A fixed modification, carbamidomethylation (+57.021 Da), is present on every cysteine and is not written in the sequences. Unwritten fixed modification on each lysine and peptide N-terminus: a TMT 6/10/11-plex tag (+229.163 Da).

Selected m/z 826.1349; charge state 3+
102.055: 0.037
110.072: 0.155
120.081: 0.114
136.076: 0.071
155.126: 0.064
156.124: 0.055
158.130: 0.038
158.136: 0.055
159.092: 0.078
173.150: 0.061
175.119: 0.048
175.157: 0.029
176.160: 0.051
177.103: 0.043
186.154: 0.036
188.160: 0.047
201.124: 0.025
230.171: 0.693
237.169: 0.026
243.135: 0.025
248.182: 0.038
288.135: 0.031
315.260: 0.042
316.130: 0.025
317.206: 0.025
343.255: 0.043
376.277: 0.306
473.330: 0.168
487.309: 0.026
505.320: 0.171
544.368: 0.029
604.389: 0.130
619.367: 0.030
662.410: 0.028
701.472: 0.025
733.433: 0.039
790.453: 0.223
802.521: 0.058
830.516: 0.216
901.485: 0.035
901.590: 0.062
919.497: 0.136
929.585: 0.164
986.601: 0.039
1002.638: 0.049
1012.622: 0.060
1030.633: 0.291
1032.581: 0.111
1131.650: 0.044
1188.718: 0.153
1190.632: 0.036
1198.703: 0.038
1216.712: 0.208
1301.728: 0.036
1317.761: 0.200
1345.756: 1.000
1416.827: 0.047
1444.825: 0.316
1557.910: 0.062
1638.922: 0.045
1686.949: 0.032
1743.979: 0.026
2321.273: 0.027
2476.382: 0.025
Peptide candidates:
  NKEVTWEVLEGEVEK [0.99]
Modified residues: only the fixed ones; Explained intensity: 77%; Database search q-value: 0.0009; Observed mass: 2475.383 Da
Fragment assignments:
102.055: 0.037 [immonium E]
110.072: 0.155 [?]
120.081: 0.114 [?]
136.076: 0.071 [?]
155.126: 0.064 [?]
156.124: 0.055 [?]
158.130: 0.038 [?]
158.136: 0.055 [?]
159.092: 0.078 [immonium W]
173.150: 0.061 [?]
175.119: 0.048 [?]
175.157: 0.029 [?]
176.160: 0.051 [?]
177.103: 0.043 [?]
186.154: 0.036 [?]
188.160: 0.047 [?]
201.124: 0.025 [int(VT)]
230.171: 0.693 [whole tag]
237.169: 0.026 [?]
243.135: 0.025 [int(LE)]
248.182: 0.038 [?]
288.135: 0.031 [int(TW)]
315.260: 0.042 [?]
316.130: 0.025 [int(WE)]
317.206: 0.025 [?]
343.255: 0.043 [?]
376.277: 0.306 [y1]
473.330: 0.168 [?]
487.309: 0.026 [y2-18]
505.320: 0.171 [y2]
544.368: 0.029 [?]
604.389: 0.130 [y3]
619.367: 0.030 [?]
662.410: 0.028 [?]
701.472: 0.025 [b2]
733.433: 0.039 [y4]
790.453: 0.223 [y5]
802.521: 0.058 [a3]
830.516: 0.216 [b3]
901.485: 0.035 [y6-18]
901.590: 0.062 [a4]
919.497: 0.136 [y6]
929.585: 0.164 [b4]
986.601: 0.039 [?]
1002.638: 0.049 [a5]
1012.622: 0.060 [b5-18]
1030.633: 0.291 [b5]
1032.581: 0.111 [y7]
1131.650: 0.044 [y8]
1188.718: 0.153 [a6]
1190.632: 0.036 [?]
1198.703: 0.038 [b6-18]
1216.712: 0.208 [b6]
1301.728: 0.036 [?]
1317.761: 0.200 [a7]
1345.756: 1.000 [b7]
1416.827: 0.047 [a8]
1444.825: 0.316 [b8]
1557.910: 0.062 [b9]
1638.922: 0.045 [?]
1686.949: 0.032 [b10]
1743.979: 0.026 [b11]
2321.273: 0.027 [?]
2476.382: 0.025 [?]

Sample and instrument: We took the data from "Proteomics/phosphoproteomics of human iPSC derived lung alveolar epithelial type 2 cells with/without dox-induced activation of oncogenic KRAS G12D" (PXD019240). Sampled organism(s): Homo sapiens. Digestion was done with trypsin. Note that the instrument was Q Exactive HF-X. The peak lists were processed by MaxQuant, which moves fragments of known charge to their 1+ m/z.